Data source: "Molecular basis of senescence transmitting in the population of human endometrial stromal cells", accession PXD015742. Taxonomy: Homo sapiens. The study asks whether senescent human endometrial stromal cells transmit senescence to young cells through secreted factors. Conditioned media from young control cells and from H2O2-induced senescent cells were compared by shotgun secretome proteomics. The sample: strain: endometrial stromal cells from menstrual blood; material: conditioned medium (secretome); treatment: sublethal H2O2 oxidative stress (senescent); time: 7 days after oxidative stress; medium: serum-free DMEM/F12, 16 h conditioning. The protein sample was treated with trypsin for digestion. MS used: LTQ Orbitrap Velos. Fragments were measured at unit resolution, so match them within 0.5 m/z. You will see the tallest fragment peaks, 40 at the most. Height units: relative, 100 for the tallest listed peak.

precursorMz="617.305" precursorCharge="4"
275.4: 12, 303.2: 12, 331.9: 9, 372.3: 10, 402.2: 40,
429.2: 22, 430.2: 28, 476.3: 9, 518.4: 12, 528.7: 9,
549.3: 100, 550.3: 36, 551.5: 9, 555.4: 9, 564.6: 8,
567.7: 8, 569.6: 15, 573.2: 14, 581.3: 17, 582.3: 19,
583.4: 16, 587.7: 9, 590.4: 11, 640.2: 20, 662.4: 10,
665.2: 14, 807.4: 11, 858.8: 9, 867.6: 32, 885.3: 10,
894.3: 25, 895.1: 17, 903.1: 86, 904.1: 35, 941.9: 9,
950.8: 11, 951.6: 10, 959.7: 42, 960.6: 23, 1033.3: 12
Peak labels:
m/z 275.4: y4^2
m/z 303.2: y2
m/z 331.9: y5^2
m/z 402.2: y3
m/z 429.2: b4-H2O
m/z 549.3: y4
m/z 550.3: y4+i
m/z 569.6: y10^2
m/z 662.4: y5
m/z 665.2: b11^2
m/z 867.6: b15^2
m/z 903.1: b16^2
m/z 959.7: b17^2
m/z 1033.3: b18^2
Interpretation: ELM[Oxidation]GPWNKDEISTTDAIFVQR
ID confidence: probable
Modifications: oxidation on M3; Species: Homo sapiens; Precursor neutral mass: 2465.191 Da